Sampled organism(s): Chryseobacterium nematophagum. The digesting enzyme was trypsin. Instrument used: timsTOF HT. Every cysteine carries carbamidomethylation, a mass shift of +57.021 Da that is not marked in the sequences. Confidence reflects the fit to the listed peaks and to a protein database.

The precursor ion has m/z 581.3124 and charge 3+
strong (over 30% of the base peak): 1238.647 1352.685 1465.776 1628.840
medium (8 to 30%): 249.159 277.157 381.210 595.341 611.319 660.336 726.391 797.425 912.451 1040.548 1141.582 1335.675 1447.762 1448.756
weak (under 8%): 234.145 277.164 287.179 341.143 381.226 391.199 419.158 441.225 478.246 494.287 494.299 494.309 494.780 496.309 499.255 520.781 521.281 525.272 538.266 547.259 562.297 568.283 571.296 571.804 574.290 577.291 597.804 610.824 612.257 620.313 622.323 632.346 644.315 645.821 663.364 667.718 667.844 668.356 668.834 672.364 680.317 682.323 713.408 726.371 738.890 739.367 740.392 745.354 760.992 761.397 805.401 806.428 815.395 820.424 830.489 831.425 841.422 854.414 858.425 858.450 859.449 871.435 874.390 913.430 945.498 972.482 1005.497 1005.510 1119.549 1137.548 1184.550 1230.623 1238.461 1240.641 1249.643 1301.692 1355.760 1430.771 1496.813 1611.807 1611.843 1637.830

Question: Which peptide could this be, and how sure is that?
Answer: {"IYLNPTKDAMTIFSK": "high, 99%"}

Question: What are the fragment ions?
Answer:
- 1238.647: y11
- 1628.840: y14
- 1465.776: y13
- 1352.685: y12
- 912.451: y8
- 381.210: y3
- 249.159: a2
- 797.425: y7
- 595.341: y5
- 1040.548: y9
- 611.319: y11-NH3 2+
- 1335.675: y12-NH3
- 277.157: b2
- 726.391: y6
- 1141.582: y10
- 1448.756: y13-NH3
- 1447.762: y13-H2O
- 667.844: y12-H2O 2+
- 1611.807: y14-NH3
- 494.299: y4
- 562.297: y10-H2O 2+
- 391.199: YLN internal
- 1230.623: b11-H2O
- 520.781: y9 2+
- 610.824: y11-H2O 2+
- 571.296: y10 2+
- 830.489: b7
- 234.145: y2
- 672.364: b12-H2O 2+
- 419.158: DAMT internal
- 945.498: b8
- 574.290: b10 2+

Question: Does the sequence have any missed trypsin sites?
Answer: Number missed: 1, directly after K7.

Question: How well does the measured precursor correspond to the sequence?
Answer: A theoretical m/z of 581.3113 puts the error at +1.9 ppm.